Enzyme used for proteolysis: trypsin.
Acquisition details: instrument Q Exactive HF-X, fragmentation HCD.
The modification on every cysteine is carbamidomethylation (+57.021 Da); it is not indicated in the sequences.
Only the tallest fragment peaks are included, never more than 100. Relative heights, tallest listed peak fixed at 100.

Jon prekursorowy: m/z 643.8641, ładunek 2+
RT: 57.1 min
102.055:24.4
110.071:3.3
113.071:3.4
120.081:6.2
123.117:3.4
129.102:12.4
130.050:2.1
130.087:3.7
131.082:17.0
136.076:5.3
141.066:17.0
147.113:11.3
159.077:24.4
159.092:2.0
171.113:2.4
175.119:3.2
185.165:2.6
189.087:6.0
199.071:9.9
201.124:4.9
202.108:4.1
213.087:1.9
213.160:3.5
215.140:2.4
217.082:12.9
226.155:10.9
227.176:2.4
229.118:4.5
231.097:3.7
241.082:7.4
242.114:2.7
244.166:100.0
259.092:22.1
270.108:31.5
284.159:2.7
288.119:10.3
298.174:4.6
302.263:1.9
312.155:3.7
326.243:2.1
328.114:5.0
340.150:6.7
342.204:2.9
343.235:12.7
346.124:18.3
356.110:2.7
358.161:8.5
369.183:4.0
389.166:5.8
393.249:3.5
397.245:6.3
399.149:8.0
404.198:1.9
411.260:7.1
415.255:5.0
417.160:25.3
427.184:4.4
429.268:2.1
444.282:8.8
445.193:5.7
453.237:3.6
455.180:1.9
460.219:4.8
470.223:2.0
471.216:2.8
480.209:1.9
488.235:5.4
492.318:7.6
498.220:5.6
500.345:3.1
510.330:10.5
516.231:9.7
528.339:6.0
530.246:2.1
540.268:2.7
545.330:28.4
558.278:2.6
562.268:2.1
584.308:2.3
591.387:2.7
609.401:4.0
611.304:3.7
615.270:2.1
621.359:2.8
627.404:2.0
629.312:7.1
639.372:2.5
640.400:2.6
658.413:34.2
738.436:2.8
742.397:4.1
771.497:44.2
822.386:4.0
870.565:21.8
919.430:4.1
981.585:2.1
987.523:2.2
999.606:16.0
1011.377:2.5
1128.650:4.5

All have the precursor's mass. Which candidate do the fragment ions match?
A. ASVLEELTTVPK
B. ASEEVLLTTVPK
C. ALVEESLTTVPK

Chosen: B (ASEEVLLTTVPK).

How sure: near certain
Interpreted peaks:
  244.166 y2
  771.497 y7
  658.413 y6
  270.108 b3-H2O
  545.330 y5
  417.160 b4
  102.055 immonium E
  159.077 b2
  259.092 internal EE
  870.565 y8
  346.124 internal SEE
  131.082 a2
  141.066 b2-H2O
  999.606 y9
  217.082 internal SE
  343.235 y3
  129.102 y1-H2O
  147.113 y1
  226.155 y2-H2O
  288.119 b3
  199.071 internal SE-H2O
  516.231 b5
  444.282 y4
  358.161 internal EEV
  399.149 b4-H2O
  241.082 internal EE-H2O
  629.312 b6
  340.150 internal EEV-H2O
  189.087 internal SE-CO
  389.166 a4
  445.193 internal SEEV
  498.220 b5-H2O
  488.235 a5
  328.114 internal SEE-H2O
  415.255 internal LTTV
  201.124 internal TV
  298.174 internal TVP
  1128.650 y10
  229.118 internal EV
  742.397 b7
  130.087 y1-NH3
  231.097 internal EE-CO
  611.304 b6-H2O
  213.160 internal VL
  342.204 internal EVL
  185.165 internal VL-CO
  640.400 y6-H2O
  227.176 internal LL
  215.140 internal LT
  326.243 internal VLL
  429.268 internal LLTT